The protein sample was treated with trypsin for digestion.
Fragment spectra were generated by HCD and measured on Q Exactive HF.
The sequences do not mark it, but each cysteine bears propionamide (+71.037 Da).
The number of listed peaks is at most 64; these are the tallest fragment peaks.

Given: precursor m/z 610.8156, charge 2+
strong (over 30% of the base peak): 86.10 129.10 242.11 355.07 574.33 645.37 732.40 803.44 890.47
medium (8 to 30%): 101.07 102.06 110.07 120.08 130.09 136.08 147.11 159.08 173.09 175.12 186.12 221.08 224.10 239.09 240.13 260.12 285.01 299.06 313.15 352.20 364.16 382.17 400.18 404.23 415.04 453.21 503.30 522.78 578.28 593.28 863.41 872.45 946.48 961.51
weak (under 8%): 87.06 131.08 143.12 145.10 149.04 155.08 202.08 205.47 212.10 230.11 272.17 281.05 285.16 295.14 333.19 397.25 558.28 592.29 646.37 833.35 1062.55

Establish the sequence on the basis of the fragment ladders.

For the precursor at m/z 610.8156 in charge state 2+, the neutral mass is 1219.617 Da.

y series from the C-terminal end, starting value H2O + H+ (19.018):
y1 175.12: +156.10 = R
y ion 404.23: +229.11 = maybe Q + T; order not shown
y ion 503.30: +99.07 = V
y ion 574.33: +71.03 = A
y ion 645.37: +71.04 = A
y ion 732.40: +87.03 = S
y ion 803.44: +71.04 = A
y ion 890.47: +87.03 = S
y ion 961.51: +71.04 = A
y ion 1062.55: +101.04 = T
Last y -> MH+ (whole peptide): 158.07 = maybe A + S, or G + T; order not shown

The b series is read from the N-terminus and starts from a proton (1.007):
b2 159.08: +158.07 = maybe A + S, or G + T; order not shown
b3 260.12: +101.04 = T

Putting the steps together: <158.07>TASASAAV<229.11>R. This is not a full sequence.

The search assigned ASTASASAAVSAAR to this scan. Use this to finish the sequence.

158.07 = AS (calculated 158.069)
229.11 = SAA (calculated 229.106)
Its calculated mass is 1219.616 Da, and the precursor gives 1219.617.

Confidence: 99%
Peak assignments: 131.08 is a2; 145.10 is internal TA-28; 155.08 is internal TA-18; 159.08 is b2; 173.09 is internal TA; 175.12 is y1; 212.10 is internal ASA-18; 230.11 is internal ASA; 242.11 is b3-18; 260.12 is b3; 313.15 is b4-18; 400.18 is b5-18; 404.23 is y4; 503.30 is y5; 522.78 is y12-18^2+; 574.33 is y6; 645.37 is y7; 732.40 is y8; 803.44 is y9; 872.45 is y10-18; 890.47 is y10; 961.51 is y11; 1062.55 is y12